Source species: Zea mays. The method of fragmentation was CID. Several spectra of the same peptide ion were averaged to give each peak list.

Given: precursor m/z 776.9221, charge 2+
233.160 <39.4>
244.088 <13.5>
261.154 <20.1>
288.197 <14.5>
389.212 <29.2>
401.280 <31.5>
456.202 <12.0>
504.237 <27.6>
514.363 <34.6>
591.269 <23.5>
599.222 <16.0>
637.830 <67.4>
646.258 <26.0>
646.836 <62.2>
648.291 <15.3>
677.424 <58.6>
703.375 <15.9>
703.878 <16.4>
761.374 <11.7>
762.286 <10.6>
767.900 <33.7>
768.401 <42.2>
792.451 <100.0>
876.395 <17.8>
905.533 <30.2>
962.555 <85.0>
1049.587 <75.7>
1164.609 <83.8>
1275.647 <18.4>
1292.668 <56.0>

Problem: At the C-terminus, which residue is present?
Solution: Arginine, i.e. R.

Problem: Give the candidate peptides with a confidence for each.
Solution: FIQDSGLDYIIIR
ID confidence: 0.99

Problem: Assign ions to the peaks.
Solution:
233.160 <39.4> a2
244.088 <13.5> internal QD
261.154 <20.1> b2
288.197 <14.5> y2
389.212 <29.2> b3
401.280 <31.5> y3
456.202 <12.0> ?
504.237 <27.6> b4
514.363 <34.6> y4
591.269 <23.5> b5
599.222 <16.0> ?
637.830 <67.4> y11-H2O++
646.258 <26.0> ?
646.836 <62.2> y11++
648.291 <15.3> b6
677.424 <58.6> y5
703.375 <15.9> y12++
703.878 <16.4> y12++ isotope
761.374 <11.7> b7
762.286 <10.6> ?
767.900 <33.7> p-H2O++
768.401 <42.2> p-NH3++
792.451 <100.0> y6
876.395 <17.8> b8
905.533 <30.2> y7
962.555 <85.0> y8
1049.587 <75.7> y9
1164.609 <83.8> y10
1275.647 <18.4> y11-NH3
1292.668 <56.0> y11

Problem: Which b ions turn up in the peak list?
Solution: b2, b3, b4, b5, b6, b7 and b8.

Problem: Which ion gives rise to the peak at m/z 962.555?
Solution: m/z 962.555 = y8; the last 8 residues (GLDYIIIR), charge 1+.